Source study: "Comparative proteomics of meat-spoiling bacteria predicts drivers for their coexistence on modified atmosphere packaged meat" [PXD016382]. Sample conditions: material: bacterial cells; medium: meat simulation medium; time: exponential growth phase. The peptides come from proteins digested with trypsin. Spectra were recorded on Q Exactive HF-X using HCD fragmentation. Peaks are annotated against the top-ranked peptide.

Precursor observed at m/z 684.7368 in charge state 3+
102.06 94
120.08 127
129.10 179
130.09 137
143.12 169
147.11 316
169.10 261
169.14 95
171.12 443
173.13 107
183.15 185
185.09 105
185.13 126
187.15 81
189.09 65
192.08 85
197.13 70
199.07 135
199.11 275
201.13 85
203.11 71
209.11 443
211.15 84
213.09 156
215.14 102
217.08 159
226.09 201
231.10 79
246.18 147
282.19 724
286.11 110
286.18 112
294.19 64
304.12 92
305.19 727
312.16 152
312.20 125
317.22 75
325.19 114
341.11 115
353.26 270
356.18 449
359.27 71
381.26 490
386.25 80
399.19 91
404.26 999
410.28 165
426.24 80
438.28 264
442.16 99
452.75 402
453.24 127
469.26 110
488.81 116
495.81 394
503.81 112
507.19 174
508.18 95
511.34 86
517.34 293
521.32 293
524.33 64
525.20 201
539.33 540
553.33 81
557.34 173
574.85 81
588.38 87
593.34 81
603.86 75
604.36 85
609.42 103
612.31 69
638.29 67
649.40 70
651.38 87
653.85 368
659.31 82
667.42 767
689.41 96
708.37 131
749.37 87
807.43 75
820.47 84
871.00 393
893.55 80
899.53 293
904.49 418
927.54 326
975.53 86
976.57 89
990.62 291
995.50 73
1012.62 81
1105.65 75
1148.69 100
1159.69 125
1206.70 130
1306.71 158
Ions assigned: 147.11 is y1; 246.18 is y2; 317.22 is y3; 593.34 is y5; 708.37 is y6; 807.43 is y7; 904.49 is y8; 452.75 is y8^2; 975.53 is y9; 820.47 is y16^2; 871.00 is y17^2; 927.54 is y18^2; 199.11 is b2; 312.20 is b3; 503.81 is b10^2; 539.33 is b11^2; 1148.69 is b12; 574.85 is b12^2; 129.10 is y1-H2O; 130.09 is y1-NH3; 294.19 is b3-H2O; 171.12 is a2; 312.16 is internal PVD; 659.31 is internal PVDFEA; 102.06 is imm(E); 120.08 is imm(F)
Possible peptides:
#1 TPITVRPGALAAPVDFEAVK [probable]
Mods: none | Mass error: +22.9 ppm | Intensity explained: 27% | Backbone bonds with an ion: 12 of 19 | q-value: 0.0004 | Protein: Pyruvate carboxylase (CKN69_11185, A0A7Z8CXJ8) | Position in protein: 935-954 | Taxon: Carnobacterium divergens
Likely interfering peptide: ENDTTLAVTDPNGIHLLVK (3+), giving 359.27 is y3; 609.42 is y5; 990.62 is y9; 1105.65 is y10; 1206.70 is y11